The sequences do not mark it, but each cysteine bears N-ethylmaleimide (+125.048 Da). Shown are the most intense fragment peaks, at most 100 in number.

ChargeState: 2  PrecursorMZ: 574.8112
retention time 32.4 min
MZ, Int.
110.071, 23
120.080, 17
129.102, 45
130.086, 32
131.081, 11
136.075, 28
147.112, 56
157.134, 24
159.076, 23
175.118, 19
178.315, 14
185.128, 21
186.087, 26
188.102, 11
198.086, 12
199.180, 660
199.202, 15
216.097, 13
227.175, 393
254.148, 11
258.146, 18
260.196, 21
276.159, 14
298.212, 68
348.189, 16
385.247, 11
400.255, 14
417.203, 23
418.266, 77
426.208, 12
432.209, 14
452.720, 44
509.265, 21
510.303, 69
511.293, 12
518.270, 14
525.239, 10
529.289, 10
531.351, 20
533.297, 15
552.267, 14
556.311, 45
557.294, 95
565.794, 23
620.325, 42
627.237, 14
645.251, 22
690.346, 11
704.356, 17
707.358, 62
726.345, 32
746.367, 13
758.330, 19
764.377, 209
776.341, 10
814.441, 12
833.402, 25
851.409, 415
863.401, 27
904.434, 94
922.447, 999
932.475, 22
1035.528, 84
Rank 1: LLASGSSDGTIK [0.99]
Modified residues: none
Molecular formula: C48H85N13O19
Calculated mass: 1147.6085 Da
Matched intensity: 83%
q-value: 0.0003
Order not shown by the fragments: G9-T10
Fragment assignments:
* 129.102 = y1-H2O
* 130.086 = y1-NH3
* 131.081 = internal AS-CO
* 147.112 = y1
* 157.134 = internal LA-CO
* 159.076 = internal AS
* 185.128 = internal LA
* 198.086 = internal ASG-H2O
* 199.180 = a2
* 216.097 = internal ASG
* 227.175 = b2
* 260.196 = y2
* 298.212 = b3
* 385.247 = b4
* 400.255 = y4-H2O
* 417.203 = y9-H2O++
* 418.266 = y4
* 426.208 = y9++
* 452.720 = y10-H2O++
* 509.265 = y11-H2O++
* 518.270 = y11++
* 533.297 = y5
* 620.325 = y6
* 707.358 = y7
* 746.367 = y8-H2O
* 764.377 = y8
* 833.402 = y9-H2O
* 851.409 = y9
* 904.434 = y10-H2O
* 922.447 = y10
* 1035.528 = y11

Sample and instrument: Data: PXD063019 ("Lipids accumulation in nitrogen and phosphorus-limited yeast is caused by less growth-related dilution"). The study's record names Yarrowia lipolytica and Rhodotorula toruloides. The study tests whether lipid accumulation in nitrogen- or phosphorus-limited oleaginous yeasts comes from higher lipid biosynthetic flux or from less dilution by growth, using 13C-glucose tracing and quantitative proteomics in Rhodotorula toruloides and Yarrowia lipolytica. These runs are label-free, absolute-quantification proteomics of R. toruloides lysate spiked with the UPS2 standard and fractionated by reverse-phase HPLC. The sample: strain: IFO0880; material: cells; method: label-free data-dependent acquisition, Orbitrap Fusion Lumos. Protease for the digest: trypsin. Fragmentation technique: HCD.